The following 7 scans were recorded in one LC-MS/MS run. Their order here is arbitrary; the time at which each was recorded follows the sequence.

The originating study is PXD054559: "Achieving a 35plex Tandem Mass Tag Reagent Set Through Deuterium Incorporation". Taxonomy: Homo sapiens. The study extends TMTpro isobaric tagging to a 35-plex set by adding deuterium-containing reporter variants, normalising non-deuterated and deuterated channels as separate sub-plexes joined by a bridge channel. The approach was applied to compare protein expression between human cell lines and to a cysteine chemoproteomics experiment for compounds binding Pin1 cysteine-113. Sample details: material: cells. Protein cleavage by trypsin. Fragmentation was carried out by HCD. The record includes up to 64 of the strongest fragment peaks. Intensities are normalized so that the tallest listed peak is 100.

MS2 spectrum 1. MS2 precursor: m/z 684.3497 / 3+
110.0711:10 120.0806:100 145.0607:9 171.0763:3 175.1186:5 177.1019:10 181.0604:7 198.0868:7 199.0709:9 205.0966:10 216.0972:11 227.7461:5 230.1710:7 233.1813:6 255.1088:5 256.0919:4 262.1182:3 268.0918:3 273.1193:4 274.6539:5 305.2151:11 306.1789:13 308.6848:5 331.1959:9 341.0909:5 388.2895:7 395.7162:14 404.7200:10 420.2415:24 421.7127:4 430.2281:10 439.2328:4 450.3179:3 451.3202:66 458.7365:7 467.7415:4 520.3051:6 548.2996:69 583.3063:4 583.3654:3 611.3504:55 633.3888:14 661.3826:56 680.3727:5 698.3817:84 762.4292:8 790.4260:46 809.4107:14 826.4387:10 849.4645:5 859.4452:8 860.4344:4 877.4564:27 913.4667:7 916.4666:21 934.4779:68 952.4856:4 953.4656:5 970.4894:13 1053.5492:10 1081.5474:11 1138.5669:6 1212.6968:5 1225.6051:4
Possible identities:
#1 [+304.2071]-DQLESGFGSQSC[+57.0215]K[+304.2071] 99%
Assignments: 120.0806 -> immonium F; 145.0607 -> int. SG; 177.1019 -> int. GF-CO; 198.0868 -> int. SQ-H2O; 205.0966 -> int. GF; 216.0972 -> int. SQ; 255.1088 -> int. GSQ-H2O; 262.1182 -> int. GFG; 273.1193 -> int. GSQ; 305.2151 -> whole tag; 306.1789 -> y2^2+; 404.7200 -> y4-H2O^2+; 420.2415 -> b1; 451.3202 -> y1; 520.3051 -> a2; 548.2996 -> b2; 611.3504 -> y2; 633.3888 -> a3; 661.3826 -> b3; 680.3727 -> y3-H2O; 698.3817 -> y3; 762.4292 -> a4; 790.4260 -> b4; 809.4107 -> y4-NH3; 826.4387 -> y4; 849.4645 -> a5; 859.4452 -> b5-H2O; 860.4344 -> b5-NH3; 877.4564 -> b5; 913.4667 -> y5; 916.4666 -> b6-H2O; 934.4779 -> b6; 952.4856 -> y6-H2O; 953.4656 -> y6-NH3; 970.4894 -> y6; 1053.5492 -> a7; 1081.5474 -> b7; 1138.5669 -> b8; 1225.6051 -> b9
RT (min): 36.7

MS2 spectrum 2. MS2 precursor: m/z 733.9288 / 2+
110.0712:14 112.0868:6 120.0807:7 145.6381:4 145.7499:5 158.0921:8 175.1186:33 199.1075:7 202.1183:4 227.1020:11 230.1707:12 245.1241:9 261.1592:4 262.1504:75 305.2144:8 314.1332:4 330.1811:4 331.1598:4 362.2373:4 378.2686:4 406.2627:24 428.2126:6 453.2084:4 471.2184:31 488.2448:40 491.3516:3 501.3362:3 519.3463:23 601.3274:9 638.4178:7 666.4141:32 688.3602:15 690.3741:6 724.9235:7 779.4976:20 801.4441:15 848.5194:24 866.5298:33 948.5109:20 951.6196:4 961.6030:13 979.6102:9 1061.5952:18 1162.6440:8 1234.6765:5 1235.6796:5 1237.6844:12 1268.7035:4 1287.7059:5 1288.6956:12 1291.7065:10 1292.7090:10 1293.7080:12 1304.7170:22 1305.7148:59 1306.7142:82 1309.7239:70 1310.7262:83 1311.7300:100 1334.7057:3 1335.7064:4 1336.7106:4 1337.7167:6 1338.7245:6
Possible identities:
#1 [+304.2071]-TLFLSIPESR 99%
Assignments: 112.0868 -> immonium R-NH3; 120.0807 -> immonium F; 158.0921 -> y1-NH3; 175.1186 -> y1; 199.1075 -> int. PE-CO; 227.1020 -> int. PE; 245.1241 -> y2-NH3; 261.1592 -> int. LF; 262.1504 -> y2; 305.2144 -> whole tag; 314.1332 -> int. PES; 378.2686 -> a1; 406.2627 -> b1; 471.2184 -> y4-NH3; 488.2448 -> y4; 491.3516 -> a2; 501.3362 -> b2-H2O; 519.3463 -> b2; 601.3274 -> y5; 638.4178 -> a3; 666.4141 -> b3; 688.3602 -> y6; 724.9235 -> precursor-H2O^2+; 779.4976 -> b4; 801.4441 -> y7; 848.5194 -> b5-H2O; 866.5298 -> b5; 948.5109 -> y8; 951.6196 -> a6; 961.6030 -> b6-H2O; 979.6102 -> b6; 1061.5952 -> y9
RT (min): 72.2

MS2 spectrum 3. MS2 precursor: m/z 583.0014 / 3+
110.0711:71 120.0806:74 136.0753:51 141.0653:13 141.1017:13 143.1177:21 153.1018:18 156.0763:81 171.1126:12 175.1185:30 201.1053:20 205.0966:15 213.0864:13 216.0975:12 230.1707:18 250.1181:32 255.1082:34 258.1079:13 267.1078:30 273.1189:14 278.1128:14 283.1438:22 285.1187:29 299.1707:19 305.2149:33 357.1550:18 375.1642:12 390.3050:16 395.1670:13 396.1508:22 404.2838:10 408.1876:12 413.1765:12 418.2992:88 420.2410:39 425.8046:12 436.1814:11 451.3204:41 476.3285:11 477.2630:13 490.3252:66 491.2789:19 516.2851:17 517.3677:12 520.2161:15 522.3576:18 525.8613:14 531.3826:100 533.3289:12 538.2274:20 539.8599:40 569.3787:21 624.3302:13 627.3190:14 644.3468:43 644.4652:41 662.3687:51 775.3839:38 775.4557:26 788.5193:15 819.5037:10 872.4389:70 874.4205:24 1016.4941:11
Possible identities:
#1 [+304.2071]-IILSGSPMQNNLR 99%
Assignments: 175.1185 -> y1; 305.2149 -> whole tag; 390.3050 -> a1; 418.2992 -> b1; 516.2851 -> y4; 531.3826 -> b2; 627.3190 -> y5-NH3; 644.3468 -> y5; 644.4652 -> b3; 775.3839 -> y6; 788.5193 -> b5; 872.4389 -> y7; 1016.4941 -> y9
RT (min): 61.1

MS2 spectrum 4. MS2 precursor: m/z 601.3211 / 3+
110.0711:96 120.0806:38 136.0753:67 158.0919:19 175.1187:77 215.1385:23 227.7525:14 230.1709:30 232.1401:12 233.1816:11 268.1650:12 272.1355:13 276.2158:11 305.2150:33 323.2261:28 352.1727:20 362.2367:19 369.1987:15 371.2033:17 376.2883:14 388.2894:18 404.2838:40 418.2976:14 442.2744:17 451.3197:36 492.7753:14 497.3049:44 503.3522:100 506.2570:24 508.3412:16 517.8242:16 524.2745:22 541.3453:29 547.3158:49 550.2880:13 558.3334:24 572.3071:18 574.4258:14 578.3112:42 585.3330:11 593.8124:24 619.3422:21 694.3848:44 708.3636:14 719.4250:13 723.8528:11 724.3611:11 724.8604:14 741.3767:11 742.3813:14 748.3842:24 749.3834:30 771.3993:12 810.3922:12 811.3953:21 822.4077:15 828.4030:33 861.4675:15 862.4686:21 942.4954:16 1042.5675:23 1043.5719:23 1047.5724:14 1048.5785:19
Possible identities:
#1 [+304.2071]-GTDYSILEIHHGR 99%
Assignments: 110.0711 -> immonium H; 136.0753 -> immonium Y; 158.0919 -> y1-NH3; 175.1187 -> y1; 232.1401 -> y2; 305.2150 -> whole tag; 352.1727 -> y3-NH3; 362.2367 -> b1; 369.1987 -> y3; 506.2570 -> y4; 578.3112 -> b3; 619.3422 -> y5; 741.3767 -> b4; 748.3842 -> y6; 810.3922 -> b5-H2O; 828.4030 -> b5; 861.4675 -> y7; 1043.5719 -> y9-H2O
RT (min): 31.9

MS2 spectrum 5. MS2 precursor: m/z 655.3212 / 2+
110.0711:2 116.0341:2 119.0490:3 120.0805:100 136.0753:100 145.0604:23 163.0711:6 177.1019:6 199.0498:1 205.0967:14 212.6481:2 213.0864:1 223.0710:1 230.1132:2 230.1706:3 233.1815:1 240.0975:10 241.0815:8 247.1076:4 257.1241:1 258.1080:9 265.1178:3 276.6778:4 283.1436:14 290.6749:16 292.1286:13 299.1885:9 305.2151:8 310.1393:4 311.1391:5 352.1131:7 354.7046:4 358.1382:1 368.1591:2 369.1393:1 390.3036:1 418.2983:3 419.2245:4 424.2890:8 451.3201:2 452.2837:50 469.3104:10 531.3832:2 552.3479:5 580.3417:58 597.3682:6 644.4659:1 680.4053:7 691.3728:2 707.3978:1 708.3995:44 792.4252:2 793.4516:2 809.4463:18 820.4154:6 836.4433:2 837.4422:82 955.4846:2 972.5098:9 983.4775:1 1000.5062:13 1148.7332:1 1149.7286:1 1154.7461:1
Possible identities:
#1 [+304.2071]-FQQEYFGS 98%
Assignments: 120.0805 -> immonium F; 136.0753 -> immonium Y; 145.0604 -> y2-H2O; 163.0711 -> y2; 177.1019 -> int. FG-CO; 205.0967 -> int. FG; 230.1132 -> int. QE-CO; 240.0975 -> int. QE-H2O; 257.1241 -> int. QQ; 258.1080 -> int. QE; 283.1436 -> int. YF-CO; 292.1286 -> y3-H2O; 305.2151 -> whole tag; 310.1393 -> y3; 311.1391 -> int. YF; 368.1591 -> int. YFG; 424.2890 -> a1; 452.2837 -> b1; 552.3479 -> a2; 580.3417 -> b2; 680.4053 -> a3; 691.3728 -> b3-NH3; 708.3995 -> b3; 809.4463 -> a4; 820.4154 -> b4-NH3; 837.4422 -> b4; 972.5098 -> a5; 983.4775 -> b5-NH3; 1000.5062 -> b5
RT (min): 51.8

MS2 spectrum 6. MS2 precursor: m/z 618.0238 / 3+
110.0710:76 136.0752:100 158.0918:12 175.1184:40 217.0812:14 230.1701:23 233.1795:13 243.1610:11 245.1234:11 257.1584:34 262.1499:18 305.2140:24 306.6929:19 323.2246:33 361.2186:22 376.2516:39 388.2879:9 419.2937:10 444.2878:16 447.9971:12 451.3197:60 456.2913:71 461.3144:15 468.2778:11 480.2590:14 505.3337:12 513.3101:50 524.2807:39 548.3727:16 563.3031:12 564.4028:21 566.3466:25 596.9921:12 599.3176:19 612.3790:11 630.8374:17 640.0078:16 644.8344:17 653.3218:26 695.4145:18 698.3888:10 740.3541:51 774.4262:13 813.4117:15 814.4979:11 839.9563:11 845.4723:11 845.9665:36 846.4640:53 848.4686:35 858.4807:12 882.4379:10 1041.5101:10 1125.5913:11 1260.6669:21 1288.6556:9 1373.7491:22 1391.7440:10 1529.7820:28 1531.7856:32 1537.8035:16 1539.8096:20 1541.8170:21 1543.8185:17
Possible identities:
#1 [+304.2071]-RPPGYYSYLK[+304.2071] 99%
Assignments: 136.0752 -> immonium Y; 305.2140 -> whole tag; 451.3197 -> y1; 461.3144 -> b1; 563.3031 -> b7^2+; 564.4028 -> y2; 644.8344 -> b8^2+; 695.4145 -> b4-NH3; 814.4979 -> y4; 858.4807 -> b5-NH3; 1125.5913 -> b7; 1260.6669 -> a8; 1288.6556 -> b8; 1373.7491 -> y9-H2O; 1391.7440 -> y9
RT (min): 42.3

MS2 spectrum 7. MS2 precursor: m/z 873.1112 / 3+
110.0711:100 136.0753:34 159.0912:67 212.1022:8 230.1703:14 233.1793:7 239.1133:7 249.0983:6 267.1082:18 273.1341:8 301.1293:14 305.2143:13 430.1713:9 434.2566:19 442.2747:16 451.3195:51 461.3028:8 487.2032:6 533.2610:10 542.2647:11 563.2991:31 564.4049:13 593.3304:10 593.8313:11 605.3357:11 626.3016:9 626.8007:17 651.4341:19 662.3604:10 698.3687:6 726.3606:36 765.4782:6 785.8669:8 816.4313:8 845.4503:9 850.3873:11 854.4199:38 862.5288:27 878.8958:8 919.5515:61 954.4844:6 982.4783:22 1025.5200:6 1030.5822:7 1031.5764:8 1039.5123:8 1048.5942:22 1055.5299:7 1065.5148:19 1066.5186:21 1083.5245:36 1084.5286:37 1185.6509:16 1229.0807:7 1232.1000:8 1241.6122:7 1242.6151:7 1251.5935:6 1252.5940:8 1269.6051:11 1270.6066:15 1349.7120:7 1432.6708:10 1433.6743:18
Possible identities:
#1 [+304.2071]-EEYQQTWYHEGPNSLK[+304.2071] 99%
Assignments: 110.0711 -> immonium H; 136.0753 -> immonium Y; 159.0912 -> immonium W; 212.1022 -> int. PN; 239.1133 -> int. HE-CO; 249.0983 -> int. HE-H2O; 267.1082 -> int. HE; 273.1341 -> int. YH-CO; 301.1293 -> int. YH; 305.2143 -> whole tag; 430.1713 -> int. YHE; 434.2566 -> b1; 451.3195 -> y1; 563.2991 -> b2; 564.4049 -> y2; 593.3304 -> y8^2+; 593.8313 -> y8^2+ M+1; 651.4341 -> y3; 698.3687 -> a3; 726.3606 -> b3; 765.4782 -> y4; 854.4199 -> b4; 862.5288 -> y5; 919.5515 -> y6; 954.4844 -> a5; 982.4783 -> b5; 1030.5822 -> y7-H2O; 1031.5764 -> y7-NH3; 1048.5942 -> y7; 1055.5299 -> a6; 1065.5148 -> b6-H2O; 1066.5186 -> b6-H2O M+1; 1083.5245 -> b6; 1084.5286 -> b6 M+1; 1185.6509 -> y8; 1241.6122 -> a7; 1242.6151 -> a7 M+1; 1251.5935 -> b7-H2O; 1252.5940 -> b7-H2O M+1; 1269.6051 -> b7; 1270.6066 -> b7 M+1; 1432.6708 -> b8
RT (min): 46.8